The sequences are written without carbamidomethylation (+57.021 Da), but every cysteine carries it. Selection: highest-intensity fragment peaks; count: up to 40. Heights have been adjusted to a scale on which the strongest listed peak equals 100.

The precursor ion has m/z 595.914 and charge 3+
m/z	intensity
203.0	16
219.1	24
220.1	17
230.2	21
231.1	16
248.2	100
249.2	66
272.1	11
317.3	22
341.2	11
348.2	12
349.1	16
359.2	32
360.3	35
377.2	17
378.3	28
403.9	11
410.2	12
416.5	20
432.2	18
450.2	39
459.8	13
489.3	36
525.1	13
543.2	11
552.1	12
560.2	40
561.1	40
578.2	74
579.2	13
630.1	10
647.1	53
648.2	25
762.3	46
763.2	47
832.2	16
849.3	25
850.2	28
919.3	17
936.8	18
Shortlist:
- KDDSDSDSSSDSAGDGLK - very strong, 99%
Modified residues: none
Molecular formula: C67H108N20O37
Matched intensity: 37%
Protein's organism: Bacillus subtilis
Order taken from the database: K1-D3, S4-D7, G16-K18
Marked peaks: y3 (317.3); b3-H2O (341.2); b3 (359.2); y4 (432.2); y5 (489.3); y6-NH3 or b5-H2O (543.2); y6 (560.2); b6-H2O or y7-NH3 (630.1); y7 (647.1); y8 (762.3); b7 (763.2); y9 (849.3); b8 (850.2); b9-H2O or y10-NH3 (919.3)

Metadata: Species of origin: Bacillus subtilis subsp. subtilis NCIB 3610 = ATCC 6051 = DSM 10. Enzymatic digestion was performed using trypsin. The peptide ions were fragmented by HCD. Expect fragment mass errors of up to 0.5 m/z.